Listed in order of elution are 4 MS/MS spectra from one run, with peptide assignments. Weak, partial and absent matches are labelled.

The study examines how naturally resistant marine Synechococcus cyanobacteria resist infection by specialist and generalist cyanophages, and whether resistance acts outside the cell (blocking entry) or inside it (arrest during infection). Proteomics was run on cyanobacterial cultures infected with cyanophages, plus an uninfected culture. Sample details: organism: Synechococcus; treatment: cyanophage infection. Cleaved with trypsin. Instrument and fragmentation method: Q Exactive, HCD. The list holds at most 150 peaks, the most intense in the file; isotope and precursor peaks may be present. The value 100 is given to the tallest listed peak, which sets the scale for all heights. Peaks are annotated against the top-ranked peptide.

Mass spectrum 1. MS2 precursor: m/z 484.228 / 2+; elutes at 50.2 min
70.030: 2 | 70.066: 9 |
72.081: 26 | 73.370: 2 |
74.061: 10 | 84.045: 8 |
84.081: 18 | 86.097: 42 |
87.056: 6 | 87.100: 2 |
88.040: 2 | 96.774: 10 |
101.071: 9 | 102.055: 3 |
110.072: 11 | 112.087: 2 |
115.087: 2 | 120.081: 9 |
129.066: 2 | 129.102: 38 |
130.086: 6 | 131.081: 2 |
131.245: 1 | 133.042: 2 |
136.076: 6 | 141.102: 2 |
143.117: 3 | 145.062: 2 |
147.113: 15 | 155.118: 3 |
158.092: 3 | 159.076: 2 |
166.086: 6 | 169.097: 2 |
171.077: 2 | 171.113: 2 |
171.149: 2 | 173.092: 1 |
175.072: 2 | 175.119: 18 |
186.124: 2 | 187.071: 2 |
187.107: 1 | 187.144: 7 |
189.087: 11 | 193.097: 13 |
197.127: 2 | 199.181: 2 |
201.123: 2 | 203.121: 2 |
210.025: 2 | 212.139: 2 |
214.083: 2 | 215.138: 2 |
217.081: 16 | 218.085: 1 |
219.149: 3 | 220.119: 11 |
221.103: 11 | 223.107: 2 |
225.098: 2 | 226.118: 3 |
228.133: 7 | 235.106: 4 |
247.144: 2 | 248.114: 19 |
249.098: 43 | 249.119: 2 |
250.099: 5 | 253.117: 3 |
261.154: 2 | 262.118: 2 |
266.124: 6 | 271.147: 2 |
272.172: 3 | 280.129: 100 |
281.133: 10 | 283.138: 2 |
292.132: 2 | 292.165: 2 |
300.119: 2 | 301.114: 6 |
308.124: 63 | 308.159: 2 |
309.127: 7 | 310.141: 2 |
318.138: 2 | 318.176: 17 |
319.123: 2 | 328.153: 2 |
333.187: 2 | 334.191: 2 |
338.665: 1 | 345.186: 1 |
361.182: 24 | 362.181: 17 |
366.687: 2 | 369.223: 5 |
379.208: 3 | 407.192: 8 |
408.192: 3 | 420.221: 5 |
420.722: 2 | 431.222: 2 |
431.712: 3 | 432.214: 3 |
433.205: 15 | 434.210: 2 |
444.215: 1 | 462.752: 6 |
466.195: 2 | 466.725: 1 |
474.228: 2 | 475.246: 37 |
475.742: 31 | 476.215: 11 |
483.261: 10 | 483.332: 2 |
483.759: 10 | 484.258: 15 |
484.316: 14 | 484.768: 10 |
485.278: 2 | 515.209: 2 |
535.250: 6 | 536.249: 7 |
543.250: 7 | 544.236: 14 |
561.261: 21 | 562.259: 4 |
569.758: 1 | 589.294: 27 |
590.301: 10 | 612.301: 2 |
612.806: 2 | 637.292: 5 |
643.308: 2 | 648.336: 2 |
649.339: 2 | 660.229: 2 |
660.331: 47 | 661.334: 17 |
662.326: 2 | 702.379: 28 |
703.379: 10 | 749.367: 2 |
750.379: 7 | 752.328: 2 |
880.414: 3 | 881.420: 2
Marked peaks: y1 +K (147.113) | y2 +N (261.154) | y3 +G (318.176) | y4 +D (433.205) | y5 +Q (561.261) | y6 +V (660.331) | b1 +[Carbamidomethyl]-S (145.062) | b2 +Y (308.124) | b3 +V (407.192) | b4 +Q (535.250) | y1-H2O (129.102) | y1-NH3 (130.086) | y5-H2O (543.250) | y5-NH3 (544.236) | y6-NH3 (643.308) | a2 (280.129) | internal-QDG (301.114) | Imm-V (72.081) | Imm-Q-NH3 (84.045) | Imm-K-NH3 (84.081) | Imm-N (87.056) | Imm-D (88.040) | Imm-Q (101.071) | Imm-Y (136.076) | a2 isotope (281.133) | b2 isotope (309.127) | b3 isotope (408.192) | y4 isotope (434.210) | y5 isotope (562.259) | y6 isotope (661.334)
Best candidate: [Carbamidomethyl]-SYVQDGNK (0.55); or something unlisted (0.45)

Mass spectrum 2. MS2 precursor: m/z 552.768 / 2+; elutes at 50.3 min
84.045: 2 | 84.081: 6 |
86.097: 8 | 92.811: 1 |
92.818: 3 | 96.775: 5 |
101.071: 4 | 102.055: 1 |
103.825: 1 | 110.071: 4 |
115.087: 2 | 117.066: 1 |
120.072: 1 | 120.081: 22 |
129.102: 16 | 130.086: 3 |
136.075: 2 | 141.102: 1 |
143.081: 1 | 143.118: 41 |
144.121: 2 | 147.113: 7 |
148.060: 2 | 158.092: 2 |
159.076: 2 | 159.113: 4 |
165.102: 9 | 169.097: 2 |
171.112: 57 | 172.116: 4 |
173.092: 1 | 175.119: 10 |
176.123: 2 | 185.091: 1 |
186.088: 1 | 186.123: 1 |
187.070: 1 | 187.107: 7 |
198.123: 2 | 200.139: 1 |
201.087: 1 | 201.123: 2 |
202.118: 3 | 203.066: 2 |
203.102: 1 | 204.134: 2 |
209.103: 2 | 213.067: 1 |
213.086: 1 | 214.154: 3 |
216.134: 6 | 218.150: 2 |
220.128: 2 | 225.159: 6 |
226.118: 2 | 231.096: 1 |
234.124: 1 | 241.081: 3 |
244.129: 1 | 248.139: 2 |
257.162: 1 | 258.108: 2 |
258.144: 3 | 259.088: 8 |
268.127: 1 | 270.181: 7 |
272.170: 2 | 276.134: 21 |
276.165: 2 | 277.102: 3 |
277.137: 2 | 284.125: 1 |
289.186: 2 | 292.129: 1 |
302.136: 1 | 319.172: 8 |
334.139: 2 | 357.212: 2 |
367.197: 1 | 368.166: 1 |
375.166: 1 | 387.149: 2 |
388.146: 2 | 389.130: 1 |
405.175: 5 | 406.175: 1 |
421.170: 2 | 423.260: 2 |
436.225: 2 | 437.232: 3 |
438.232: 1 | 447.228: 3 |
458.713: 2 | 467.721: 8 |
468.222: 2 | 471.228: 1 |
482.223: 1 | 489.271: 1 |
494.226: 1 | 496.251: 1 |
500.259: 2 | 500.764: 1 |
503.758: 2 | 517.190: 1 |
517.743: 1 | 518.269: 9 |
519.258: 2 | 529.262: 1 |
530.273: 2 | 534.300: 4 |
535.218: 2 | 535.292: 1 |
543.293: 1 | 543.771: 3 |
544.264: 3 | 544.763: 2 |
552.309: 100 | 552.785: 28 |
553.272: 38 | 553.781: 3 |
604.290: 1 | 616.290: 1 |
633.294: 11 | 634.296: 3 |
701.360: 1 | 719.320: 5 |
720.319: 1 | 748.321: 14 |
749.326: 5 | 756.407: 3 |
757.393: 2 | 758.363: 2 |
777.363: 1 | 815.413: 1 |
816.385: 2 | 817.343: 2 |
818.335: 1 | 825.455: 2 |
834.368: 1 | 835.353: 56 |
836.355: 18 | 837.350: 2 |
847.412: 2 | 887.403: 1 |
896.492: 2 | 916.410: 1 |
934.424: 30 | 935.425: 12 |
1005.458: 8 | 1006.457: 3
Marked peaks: y1 +R (175.119) | y3 +GS (319.172) | y4 +Q (447.228) | y5 +A (518.269) | y6 +N[Deamidated] (633.294) | y7 +D (748.321) | y8 +S (835.353) | y9 +V (934.424) | y10 +A (1005.458) | b2 +VA (171.112) | b3 +V (270.181) | b4 +S (357.212) | y1-NH3 (158.092) | y5-H2O (500.259) | y8-H2O (817.343) | y8-NH3 (818.335) | y9-H2O (916.410) | y9-H2O^2 (458.713) | y10-H2O^2 (494.226) | a2 (143.118) | internal-N[Deamidated]A-CO (159.076) | internal-VS-CO (159.113) | internal-VS-H2O (169.097) | internal-QG (186.088) | internal-N[Deamidated]A (187.070) | internal-VS (187.107) | internal-SD (203.066) | internal-AVS (258.144) | internal-VSD-H2O (284.125) | internal-VSD (302.136) | internal-SDN[Deamidated]A (389.130) | Imm-Q-NH3 (84.045) | Imm-Q (101.071) | a2 isotope (144.121) | b2 isotope (172.116) | y1 isotope (176.123) | y6 isotope (634.296) | y7 isotope (749.326) | y8 isotope (836.355) | y9 isotope (935.425) | y10 isotope (1006.457)
Best candidate: VAVSDN[Deamidated]AQGSR (0.99)
PTMs: deamidation on N6; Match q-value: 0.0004

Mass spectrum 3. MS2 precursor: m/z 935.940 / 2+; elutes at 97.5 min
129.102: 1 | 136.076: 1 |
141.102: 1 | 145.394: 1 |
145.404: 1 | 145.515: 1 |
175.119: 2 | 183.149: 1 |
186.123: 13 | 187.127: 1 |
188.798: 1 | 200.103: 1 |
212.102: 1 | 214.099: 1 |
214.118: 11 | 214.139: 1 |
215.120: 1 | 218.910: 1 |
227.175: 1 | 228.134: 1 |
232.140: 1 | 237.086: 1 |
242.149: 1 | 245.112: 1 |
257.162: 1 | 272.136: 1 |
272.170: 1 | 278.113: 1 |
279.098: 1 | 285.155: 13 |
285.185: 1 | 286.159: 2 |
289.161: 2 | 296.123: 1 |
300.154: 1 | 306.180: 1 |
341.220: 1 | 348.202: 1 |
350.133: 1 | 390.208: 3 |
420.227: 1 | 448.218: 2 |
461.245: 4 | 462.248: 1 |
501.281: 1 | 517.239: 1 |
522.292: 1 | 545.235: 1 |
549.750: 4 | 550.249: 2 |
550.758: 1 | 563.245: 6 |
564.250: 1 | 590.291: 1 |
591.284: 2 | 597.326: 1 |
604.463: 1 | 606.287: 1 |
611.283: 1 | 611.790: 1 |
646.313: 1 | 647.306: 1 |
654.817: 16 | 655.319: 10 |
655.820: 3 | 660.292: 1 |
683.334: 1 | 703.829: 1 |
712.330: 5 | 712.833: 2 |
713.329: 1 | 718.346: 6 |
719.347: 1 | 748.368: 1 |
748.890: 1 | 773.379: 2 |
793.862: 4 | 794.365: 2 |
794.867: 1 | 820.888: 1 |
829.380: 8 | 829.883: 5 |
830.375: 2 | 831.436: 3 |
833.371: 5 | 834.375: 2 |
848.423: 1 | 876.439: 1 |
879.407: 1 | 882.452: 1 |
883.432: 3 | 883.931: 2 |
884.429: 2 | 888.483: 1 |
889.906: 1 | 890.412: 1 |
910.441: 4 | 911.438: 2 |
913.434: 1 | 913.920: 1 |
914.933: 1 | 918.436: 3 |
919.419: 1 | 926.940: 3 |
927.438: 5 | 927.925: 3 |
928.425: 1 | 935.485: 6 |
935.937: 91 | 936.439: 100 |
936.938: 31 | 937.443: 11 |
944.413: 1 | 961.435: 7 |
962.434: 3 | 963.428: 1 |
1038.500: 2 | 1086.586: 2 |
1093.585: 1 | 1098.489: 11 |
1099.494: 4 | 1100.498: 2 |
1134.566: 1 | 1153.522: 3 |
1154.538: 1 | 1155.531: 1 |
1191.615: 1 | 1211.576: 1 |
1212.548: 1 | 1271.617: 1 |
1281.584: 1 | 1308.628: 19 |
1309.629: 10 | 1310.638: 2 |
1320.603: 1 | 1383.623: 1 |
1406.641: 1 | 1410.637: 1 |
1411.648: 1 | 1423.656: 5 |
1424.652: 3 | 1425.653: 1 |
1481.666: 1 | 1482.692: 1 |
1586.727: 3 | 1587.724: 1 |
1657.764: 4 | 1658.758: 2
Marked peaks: y1 +R (175.119) | y2 +G (232.140) | y3 +G (289.161) | y4 +T (390.208) | y5 +A (461.245) | y6 +E (590.291) | y7 +Q (718.346) | y8 +D (833.371) | y9 +Q (961.435) | y10 +H (1098.489) | y10^2 (549.750) | y11 +I (1211.576) | y11^2 (606.287) | y12 +P (1308.628) | y12^2 (654.817) | y13 +D (1423.656) | y13^2 (712.330) | y14 +Y (1586.727) | y14^2 (793.862) | y15 +A (1657.764) | y15^2 (829.380) | b2 +[Carbamidomethyl]-GV (214.118) | b3 +A (285.155) | b4 +Y (448.218) | b5 +D (563.245) | b6 +P (660.292) | b7 +I (773.379) | b8 +H (910.441) | b9 +Q (1038.500) | b10 +D (1153.522) | b11 +Q (1281.584) | b12 +E (1410.637) | b13 +A (1481.666) | y3-NH3 (272.136) | y9-NH3 (944.413) | y13-NH3 (1406.641) | b5-H2O (545.235) | a2 (186.123) | a3 (257.162) | a4 (420.227) | a8 (882.452) | precursor-H2O^2 (926.940) | precursor^2 (935.937) | internal-YD (279.098) | internal-PIH (348.202) | internal-AYD (350.133) | internal-PIHQD (591.284) | internal-PIHQDQ (719.347) | Imm-Y (136.076) | a2 isotope (187.127) | b2 isotope (215.120) | b3 isotope (286.159) | y5 isotope (462.248) | y10^2 isotope (550.249) | b5 isotope (564.250) | y12^2 isotope (655.319) | y12^2 2nd isotope (655.820) | y13^2 isotope (712.833) | y13^2 2nd isotope (713.329) | y14^2 isotope (794.365) | y14^2 2nd isotope (794.867) | y15^2 isotope (829.883) | y8 isotope (834.375) | b8 isotope (911.438) | precursor-H2O^2 isotope (927.438) | precursor^2 isotope (936.439) | precursor^2 2nd isotope (936.938) | precursor^2 3rd isotope (937.443) | y9 isotope (962.434) | y10 isotope (1099.494) | y10 2nd isotope (1100.498) | y12 isotope (1309.629) | y12 2nd isotope (1310.638) | b12 isotope (1411.648) | y13 isotope (1424.652) | y13 2nd isotope (1425.653) | y14 isotope (1587.724) | y15 isotope (1658.758)
Best candidate: [Carbamidomethyl]-GVAYDPIHQDQEATGGR (0.70); or something unlisted (0.30)

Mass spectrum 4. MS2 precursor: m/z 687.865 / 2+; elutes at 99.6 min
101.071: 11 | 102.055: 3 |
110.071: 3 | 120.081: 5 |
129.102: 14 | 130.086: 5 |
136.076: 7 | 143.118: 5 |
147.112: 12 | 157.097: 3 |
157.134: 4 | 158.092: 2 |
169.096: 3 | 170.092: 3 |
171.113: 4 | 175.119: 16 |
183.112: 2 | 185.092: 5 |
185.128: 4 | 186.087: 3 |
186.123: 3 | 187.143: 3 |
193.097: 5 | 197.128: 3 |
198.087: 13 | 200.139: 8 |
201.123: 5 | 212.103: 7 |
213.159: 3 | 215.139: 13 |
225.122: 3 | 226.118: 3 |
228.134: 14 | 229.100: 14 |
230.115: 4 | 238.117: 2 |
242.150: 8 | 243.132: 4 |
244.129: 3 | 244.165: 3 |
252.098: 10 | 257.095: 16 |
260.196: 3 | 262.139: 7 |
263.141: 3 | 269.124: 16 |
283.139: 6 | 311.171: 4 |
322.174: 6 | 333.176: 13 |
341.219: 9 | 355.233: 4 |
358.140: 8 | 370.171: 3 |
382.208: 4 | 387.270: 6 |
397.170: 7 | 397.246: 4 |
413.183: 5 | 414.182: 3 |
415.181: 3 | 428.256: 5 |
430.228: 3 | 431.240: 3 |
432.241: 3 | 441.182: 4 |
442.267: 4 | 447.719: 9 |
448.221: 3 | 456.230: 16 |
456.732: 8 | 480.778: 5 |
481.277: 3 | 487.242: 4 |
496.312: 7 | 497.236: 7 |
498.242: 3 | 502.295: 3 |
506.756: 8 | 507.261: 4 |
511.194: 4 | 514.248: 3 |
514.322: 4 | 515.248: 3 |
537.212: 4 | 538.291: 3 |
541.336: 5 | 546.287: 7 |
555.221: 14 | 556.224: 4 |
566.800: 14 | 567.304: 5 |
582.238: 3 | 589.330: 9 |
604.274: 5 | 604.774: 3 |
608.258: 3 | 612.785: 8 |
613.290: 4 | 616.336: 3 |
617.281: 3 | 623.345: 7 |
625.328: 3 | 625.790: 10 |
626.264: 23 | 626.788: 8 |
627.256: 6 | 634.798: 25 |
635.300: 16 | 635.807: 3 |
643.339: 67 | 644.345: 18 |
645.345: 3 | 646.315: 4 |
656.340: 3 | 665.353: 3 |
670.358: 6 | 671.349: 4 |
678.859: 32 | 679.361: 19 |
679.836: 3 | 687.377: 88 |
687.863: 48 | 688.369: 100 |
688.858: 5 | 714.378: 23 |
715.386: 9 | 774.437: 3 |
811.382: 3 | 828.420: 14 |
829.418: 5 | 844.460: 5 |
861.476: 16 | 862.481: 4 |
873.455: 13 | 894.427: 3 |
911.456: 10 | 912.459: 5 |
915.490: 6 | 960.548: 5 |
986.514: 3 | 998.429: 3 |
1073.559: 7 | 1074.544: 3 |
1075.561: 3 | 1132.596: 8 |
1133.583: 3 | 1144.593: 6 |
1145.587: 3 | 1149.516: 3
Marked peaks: y1 +R (175.119) | y3 +LV (387.270) | y4 +D (502.295) | y5 +S (589.330) | y6 +K[Carbamidomethyl] (774.437) | y7 +S (861.476) | y7^2 (431.240) | y8 +V (960.548) | y8^2 (480.778) | y9 +D (1075.561) | y9^2 (538.291) | y10 +G (1132.596) | y10^2 (566.800) | y11^2 +L (623.345) | b2 +EL (243.132) | b5 +GDV (514.248) | y1-NH3 (158.092) | y7-NH3 (844.460) | b2-H2O (225.122) | b4-H2O (397.170) | a1 (102.055) | a2 (215.139) | precursor-H2O^2 (678.859) | precursor^2 (687.863) | y8^2 isotope (481.277) | y10^2 isotope (567.304) | precursor-H2O^2 isotope (679.361) | y7 isotope (862.481)
Best candidate: ELGDVSK[Carbamidomethyl]SDLVR (0.90)
PTMs: carbamidomethylation on K7; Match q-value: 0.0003